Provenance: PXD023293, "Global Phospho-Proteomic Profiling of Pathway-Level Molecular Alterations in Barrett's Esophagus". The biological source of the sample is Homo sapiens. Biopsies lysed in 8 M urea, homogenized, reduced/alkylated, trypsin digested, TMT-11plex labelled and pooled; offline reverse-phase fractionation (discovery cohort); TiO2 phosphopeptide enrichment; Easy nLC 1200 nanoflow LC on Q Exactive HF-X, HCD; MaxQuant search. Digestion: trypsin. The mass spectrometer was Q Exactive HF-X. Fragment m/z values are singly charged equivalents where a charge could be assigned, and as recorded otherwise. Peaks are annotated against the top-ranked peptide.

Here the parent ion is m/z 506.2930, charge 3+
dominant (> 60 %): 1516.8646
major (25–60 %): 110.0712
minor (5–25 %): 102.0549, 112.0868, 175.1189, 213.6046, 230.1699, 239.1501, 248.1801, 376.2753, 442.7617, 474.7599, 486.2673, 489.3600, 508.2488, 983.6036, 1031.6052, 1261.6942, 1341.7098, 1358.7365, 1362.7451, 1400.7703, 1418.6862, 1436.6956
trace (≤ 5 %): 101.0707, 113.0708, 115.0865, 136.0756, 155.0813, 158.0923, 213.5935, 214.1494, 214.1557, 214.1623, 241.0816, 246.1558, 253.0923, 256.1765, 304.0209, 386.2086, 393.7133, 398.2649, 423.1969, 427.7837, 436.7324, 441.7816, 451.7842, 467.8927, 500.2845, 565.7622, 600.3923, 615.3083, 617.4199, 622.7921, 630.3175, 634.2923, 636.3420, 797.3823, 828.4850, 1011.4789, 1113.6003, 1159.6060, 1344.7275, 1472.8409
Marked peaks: 101.0707 -> immonium Q; 102.0549 -> immonium E; 112.0868 -> immonium R-NH3; 230.1699 -> intact tag; 239.1501 -> b2-NH3; 256.1765 -> b2; 376.2753 -> y1; 386.2086 -> b6^2+; 451.7842 -> y5^2+; 486.2673 -> b4; 489.3600 -> y2; 500.2845 -> precursor-H2O^3+; 600.3923 -> y3-NH3; 615.3083 -> b5; 617.4199 -> y3; 1011.4789 -> b8-NH3; 1031.6052 -> y6; 1261.6942 -> y8; 1400.7703 -> y9-NH3; 1516.8646 -> precursor
Proposed sequence: VRTEEREQIK[+229.1629]
Reliability: secure
Mods: a TMT 6/10/11-plex tag on K10; Chemical formula: C61[13C]4H114N19[15N]O21; Share of listed intensity explained: 45%; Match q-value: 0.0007; Measured neutral mass: 1515.857 Da